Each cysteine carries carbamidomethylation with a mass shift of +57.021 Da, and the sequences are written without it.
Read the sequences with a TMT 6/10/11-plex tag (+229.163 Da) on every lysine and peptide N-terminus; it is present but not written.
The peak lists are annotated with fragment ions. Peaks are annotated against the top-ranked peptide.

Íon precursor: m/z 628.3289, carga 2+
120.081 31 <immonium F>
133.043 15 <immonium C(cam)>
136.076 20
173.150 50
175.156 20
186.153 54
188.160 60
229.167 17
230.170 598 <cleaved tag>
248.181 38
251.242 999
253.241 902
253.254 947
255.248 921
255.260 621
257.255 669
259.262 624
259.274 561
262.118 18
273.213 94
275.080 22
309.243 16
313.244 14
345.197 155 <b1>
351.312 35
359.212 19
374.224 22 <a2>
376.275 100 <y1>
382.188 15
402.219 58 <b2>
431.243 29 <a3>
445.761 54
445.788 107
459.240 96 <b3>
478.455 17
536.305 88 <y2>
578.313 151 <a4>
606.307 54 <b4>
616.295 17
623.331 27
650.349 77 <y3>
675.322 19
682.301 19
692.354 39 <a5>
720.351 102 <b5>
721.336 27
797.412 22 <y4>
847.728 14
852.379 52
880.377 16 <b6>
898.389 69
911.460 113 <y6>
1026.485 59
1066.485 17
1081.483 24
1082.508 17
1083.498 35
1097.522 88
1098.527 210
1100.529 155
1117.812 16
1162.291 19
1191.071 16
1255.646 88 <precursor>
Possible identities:
#1 N[Deamidated]GGFNCK, 85%
Calculated mass: 1254.6433 Da
Matched intensity: 19%
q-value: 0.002
Protein match: Uncharacterized protein (MGAL_10B058600, A0A8B6F3H4)
Organism: Mytilus galloprovincialis
Observed mass: 1254.643 Da
Residues the ladder does not order: none

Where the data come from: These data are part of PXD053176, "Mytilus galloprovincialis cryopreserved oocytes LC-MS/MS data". Sample origin: Mytilus galloprovincialis. Conditions of this sample: material: oocytes; multiplexed conditions: seawater control, DMSO 1.5 M, ethylene glycol 1.5 M, each cryoprotectant with flash freezing or monitored slow freezing; fraction: 4. The peptides result from digestion with trypsin. MS used: LTQ Orbitrap Elite.